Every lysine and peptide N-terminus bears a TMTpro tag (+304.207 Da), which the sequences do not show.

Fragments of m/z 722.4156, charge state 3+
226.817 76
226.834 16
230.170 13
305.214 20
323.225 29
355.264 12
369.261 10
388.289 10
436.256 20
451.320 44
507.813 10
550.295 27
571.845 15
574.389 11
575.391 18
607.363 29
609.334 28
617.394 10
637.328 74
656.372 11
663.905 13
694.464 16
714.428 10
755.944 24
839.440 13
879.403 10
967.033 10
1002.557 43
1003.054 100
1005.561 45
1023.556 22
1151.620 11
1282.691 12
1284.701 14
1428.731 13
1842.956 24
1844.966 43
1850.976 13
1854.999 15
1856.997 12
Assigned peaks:
839.44	y6
1023.56	y8 +AL
1151.62	y9 +Q
1428.73	y11 +NY
369.26	b1(2+) +K
507.81	b3(2+) +NY
571.85	b4(2+) +Q
607.36	b5(2+) +A
663.91	b6(2+) +L
714.43	b7(2+) +T
755.94	b8-H2O(2+)
305.21	whole tag
Rank 1: KNYQALTTLYWR (0.99)
PTMs: only the fixed ones | Molecular formula: C89[13C]14H159N21[15N]4O25 | Calculated monoisotopic mass: 2164.2290 Da | Mass error: -1.9 ppm | Share of listed intensity explained: 20% | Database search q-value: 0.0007 | Taxon: Bdellovibrio bacteriovorus | Residues whose order the peaks leave open: N2-Y3, T8-R12

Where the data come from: Material from Bdellovibrio bacteriovorus HD100 was analysed. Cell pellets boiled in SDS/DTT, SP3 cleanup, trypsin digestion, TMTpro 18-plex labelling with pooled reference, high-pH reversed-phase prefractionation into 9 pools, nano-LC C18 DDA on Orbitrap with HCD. Recorded for this sample: strain: HD100 and K-12 MG1655; material: cell pellet; genotype: wild type; medium: Ca/HEPES buffer. The proteins underwent trypsin digestion. Spectra from Orbitrap Fusion Lumos.